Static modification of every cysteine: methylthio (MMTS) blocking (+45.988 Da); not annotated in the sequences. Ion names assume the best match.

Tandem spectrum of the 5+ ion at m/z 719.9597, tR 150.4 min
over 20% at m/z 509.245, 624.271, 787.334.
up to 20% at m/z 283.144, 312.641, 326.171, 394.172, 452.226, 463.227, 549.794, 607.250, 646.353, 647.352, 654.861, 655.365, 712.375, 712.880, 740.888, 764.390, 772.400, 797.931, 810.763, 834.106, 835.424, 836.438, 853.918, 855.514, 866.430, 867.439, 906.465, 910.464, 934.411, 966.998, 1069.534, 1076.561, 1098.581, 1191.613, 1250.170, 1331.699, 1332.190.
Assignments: 452.226 = y3 +YNR | 509.245 = y4 +G | 624.271 = y5 +N(deam) | 312.641 = y5 2+ | 787.334 = y6 +Y | 394.172 = y6 2+ | 934.411 = y7 +F | 1098.581 = b10 | 549.794 = b10 2+ | 654.861 = b12 2+ +PL | 712.375 = b13 2+ +D | 740.888 = b14 2+ +G | 772.400 = b22 3+ | 1250.170 = b24 2+ +IA | 1331.699 = b25 2+ +Y | 607.250 = y5-NH3 | 646.353 = b12-NH3 2+ | 966.998 = b19-NH3 2+ | 326.171 = internal PLD | 463.227 = internal PVHE | 647.352 = internal PVHEIA | 655.365 = b12 2+ M+1 | 712.880 = b13 2+ M+1
Top hit: AKKEELGVENPLDGIATSPVHEIAYFYN(deam)GYNR
Reliability: very likely
Also possible: -
PTMs: deamidation on N28 | Theoretical neutral mass: 3594.7631 Da | Mass error: -0.3 ppm | Explained intensity: 72% | Bond coverage: 11 of 31 | From protein: IML2-like protein YKR018C (YKR018C, P36114) | Precursor neutral mass: 3594.762 Da | Residues the ladder does not order: A1-N10, P11-L12, I15-E22, I23-A24, Y30-R32

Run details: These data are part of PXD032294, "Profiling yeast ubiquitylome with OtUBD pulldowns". Organism(s): Saccharomyces cerevisiae. Sample details: material: whole cell lysate, affinity pulldown eluate; medium: YPD; time: mid-exponential phase. Protease: trypsin. Mass spectrometer used: Q Exactive.